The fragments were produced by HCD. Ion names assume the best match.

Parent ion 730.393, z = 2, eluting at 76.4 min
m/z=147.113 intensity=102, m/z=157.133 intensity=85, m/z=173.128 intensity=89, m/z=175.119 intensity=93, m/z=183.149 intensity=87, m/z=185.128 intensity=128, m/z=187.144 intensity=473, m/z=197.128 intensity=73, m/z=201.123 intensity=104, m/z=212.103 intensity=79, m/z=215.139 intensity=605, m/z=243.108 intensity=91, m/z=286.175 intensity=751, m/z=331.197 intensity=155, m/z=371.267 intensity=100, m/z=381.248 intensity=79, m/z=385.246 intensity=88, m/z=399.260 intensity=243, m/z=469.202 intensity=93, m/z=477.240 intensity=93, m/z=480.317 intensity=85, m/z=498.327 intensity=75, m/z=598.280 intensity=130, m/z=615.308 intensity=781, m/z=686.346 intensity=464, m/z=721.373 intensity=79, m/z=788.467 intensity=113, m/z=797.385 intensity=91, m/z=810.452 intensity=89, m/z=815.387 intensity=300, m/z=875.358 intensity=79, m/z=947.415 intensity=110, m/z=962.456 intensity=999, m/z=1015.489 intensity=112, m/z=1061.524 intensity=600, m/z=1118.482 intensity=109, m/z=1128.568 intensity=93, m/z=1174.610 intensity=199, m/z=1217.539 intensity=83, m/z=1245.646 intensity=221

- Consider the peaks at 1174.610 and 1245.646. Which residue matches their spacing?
  The spacing comes out at 71.036. That corresponds to alanine (A), residue mass 71.037.

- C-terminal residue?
  The residue is lysine (K).

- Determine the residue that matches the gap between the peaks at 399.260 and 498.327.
  The gap comes to 99.067. The residue that fits is valine (V), residue mass 99.068.

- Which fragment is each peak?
  147.113: y1 +K, 615.308: y5, 686.346: y6 +A, 815.387: y7 +E, 962.456: y8 +F, 1061.524: y9 +V, 1174.610: y10 +L, 1245.646: y11 +A, 215.139: b2 +TL, 286.175: b3 +A, 399.260: b4 +L, 498.327: b5 +V, 598.280: y5-NH3, 197.128: b2-H2O, 381.248: b4-H2O, 480.317: b5-H2O, 187.144: a2, 371.267: a4, 157.133: int. LA-CO, 185.128: int. LA, 212.103: int. PN, 243.108: int. NQ, 469.202: int. PNQE

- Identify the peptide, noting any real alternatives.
  TLALVFEAPNQEK
How sure: confident
Lower-ranked matches: none in contention

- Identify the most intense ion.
  The signal at m/z 962.456 is annotated y8: the last 8 residues (FEAPNQEK), charge 1+.

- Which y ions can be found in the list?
  y1, y5, y6, y7, y8, y9, y10 and y11.